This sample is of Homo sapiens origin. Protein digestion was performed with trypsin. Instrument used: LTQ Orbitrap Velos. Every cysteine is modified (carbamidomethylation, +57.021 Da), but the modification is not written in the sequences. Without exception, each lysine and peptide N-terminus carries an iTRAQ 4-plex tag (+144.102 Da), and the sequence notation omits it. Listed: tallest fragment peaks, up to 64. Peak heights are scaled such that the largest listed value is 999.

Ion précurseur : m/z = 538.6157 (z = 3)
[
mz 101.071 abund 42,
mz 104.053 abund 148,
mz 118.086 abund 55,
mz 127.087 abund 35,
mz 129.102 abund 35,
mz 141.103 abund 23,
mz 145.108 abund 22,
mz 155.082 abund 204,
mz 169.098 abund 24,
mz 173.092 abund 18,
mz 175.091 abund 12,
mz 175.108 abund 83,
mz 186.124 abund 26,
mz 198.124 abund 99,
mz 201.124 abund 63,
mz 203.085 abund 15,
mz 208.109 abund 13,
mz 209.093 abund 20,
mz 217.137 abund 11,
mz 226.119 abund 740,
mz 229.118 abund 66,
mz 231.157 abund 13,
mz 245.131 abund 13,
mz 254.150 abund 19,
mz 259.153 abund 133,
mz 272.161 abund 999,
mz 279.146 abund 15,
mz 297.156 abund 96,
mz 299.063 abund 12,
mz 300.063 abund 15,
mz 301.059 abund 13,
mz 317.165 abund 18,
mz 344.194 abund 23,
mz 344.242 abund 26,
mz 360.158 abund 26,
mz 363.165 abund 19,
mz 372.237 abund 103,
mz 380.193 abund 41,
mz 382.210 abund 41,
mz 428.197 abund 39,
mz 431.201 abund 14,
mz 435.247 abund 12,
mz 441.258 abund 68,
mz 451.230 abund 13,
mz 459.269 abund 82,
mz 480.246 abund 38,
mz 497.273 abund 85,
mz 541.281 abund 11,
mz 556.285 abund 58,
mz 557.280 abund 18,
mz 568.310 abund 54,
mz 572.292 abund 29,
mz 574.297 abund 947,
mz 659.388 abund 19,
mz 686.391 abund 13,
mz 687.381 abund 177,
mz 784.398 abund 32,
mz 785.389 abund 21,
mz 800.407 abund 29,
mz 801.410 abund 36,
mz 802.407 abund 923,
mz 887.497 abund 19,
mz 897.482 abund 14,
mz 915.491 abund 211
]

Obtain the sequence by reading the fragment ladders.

The uncharged mass of the precursor at m/z 538.6157 (3+) is 1612.825 Da.

For the y series, read from the C-terminus and start from water plus a proton (19.018):
y1 118.086: +99.068 = V
y2 175.108: +57.022 = G
y3 272.161: +97.053 = P
y5 497.273: +225.112 = tentatively P + Q, order unknown
y6 568.310: +71.037 = A
Beyond the last y ion, up to the whole peptide (MH+): 1045.52 = residues not identified by this step

b ladder as read from the N-terminus, with a proton (1.007) as the base:
b1 259.153: +258.146 = N with the terminal +144.10
b2 372.237: +113.084 = L/I
b3 459.269: +87.032 = S
b4 574.297: +115.028 = D
b5 687.381: +113.084 = L/I
b6 802.407: +115.026 = D
b7 915.491: +113.084 = L/I

Given the precursor mass, the b ion at 915.491 and the y ion at 568.310 break bonds that are 131.04 apart: M

So far the sequence reads NLSDLDLMA[225.112]PGV, with masses in place of the unread parts. Read L as L or I.

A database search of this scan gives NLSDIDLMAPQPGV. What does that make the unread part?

225.112 = PQ (calculated 225.111)
Calculated mass 1612.825 Da; observed 1612.825 Da.

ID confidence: 99%
Fragment ions: y3+ (272.161); b4+ (574.297); b6+ (802.407); int. PQ (226.119); b7+ (915.491); int. PG (155.082); b5+ (687.381); imm. M (104.053); b1+ (259.153); b2+ (372.237); int. PQ-CO (198.124); int. APQ (297.156); y5+ (497.273); y2+ (175.108); b3+ (459.269); b3-H2O+ (441.258); int. DI (229.118); int. LS (201.124); b4-H2O+ (556.285); y1+ (118.086); y6+ (568.310); imm. Q (101.071); y4-H2O+ (382.210); int. PQPG (380.193); int. MAPQ (428.197); y5-NH3+ (480.246); int. PG-CO (127.087); b6-H2O+ (784.398); int. DLM (360.158); a2+ (344.242); int. AP (169.098); int. AP-CO (141.103); cleaved tag (145.108); y3-H2O+ (254.150); a5+ (659.388); a7+ (887.497); int. MA (203.085); b7-H2O+ (897.482); a1+ (231.157); int. LM (245.131); int. MA-CO (175.091); int. LM-CO (217.137)